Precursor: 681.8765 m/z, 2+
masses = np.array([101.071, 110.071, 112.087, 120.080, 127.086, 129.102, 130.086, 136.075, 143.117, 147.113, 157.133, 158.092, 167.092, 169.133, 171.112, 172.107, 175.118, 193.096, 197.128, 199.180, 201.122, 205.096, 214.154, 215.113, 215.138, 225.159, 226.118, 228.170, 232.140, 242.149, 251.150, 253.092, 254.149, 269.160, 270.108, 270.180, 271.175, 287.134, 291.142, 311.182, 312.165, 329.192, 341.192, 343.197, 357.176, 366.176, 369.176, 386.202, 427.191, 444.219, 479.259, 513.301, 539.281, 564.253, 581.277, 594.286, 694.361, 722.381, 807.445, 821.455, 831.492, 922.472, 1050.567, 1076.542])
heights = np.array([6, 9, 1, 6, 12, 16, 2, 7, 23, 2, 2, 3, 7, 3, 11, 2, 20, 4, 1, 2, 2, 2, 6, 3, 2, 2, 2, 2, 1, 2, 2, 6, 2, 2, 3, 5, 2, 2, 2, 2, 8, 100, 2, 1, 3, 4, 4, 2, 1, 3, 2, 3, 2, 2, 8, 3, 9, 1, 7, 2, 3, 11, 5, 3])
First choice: (+43.01)-GIVKDIIHDPGR, 0.98
Formula: C59H99N19O18 | Calculated mass: 1361.7415 Da | Precursor error: -2.3 ppm | Matched intensity: 57% | Bond coverage: 9 of 11 | Species: Homo sapiens | Measured neutral mass: 1361.738 Da
Marked peaks: y1 175.118; y2 232.140; y3 329.192; y4 444.219; y5 581.277; y6 694.361; y7 807.445; y8 922.472; y9 1050.567; y1-NH3 158.092; y2-NH3 215.113; y3-H2O 311.182; y3-NH3 312.165; y4-NH3 427.191; y5-NH3 564.253; b5-NH3 539.281; internal VK 228.170; internal IH 251.150; internal HD 253.092; internal DPG 270.108; internal VKD 343.197; internal IHD 366.176; internal DIIH 479.259; H immonium 110.071; R-NH3 immonium 112.087

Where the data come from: The sample was prepared from Homo sapiens. Sample details: clinical group: histologically normal; time: adult; material: CD4+ T cells; extract: SDS-PAGE gel protein fractionation; method: gel fractionation, LTQ Orbitrap Velos; fraction: 05. Cleavage enzyme: trypsin. Acquired with HCD fragmentation.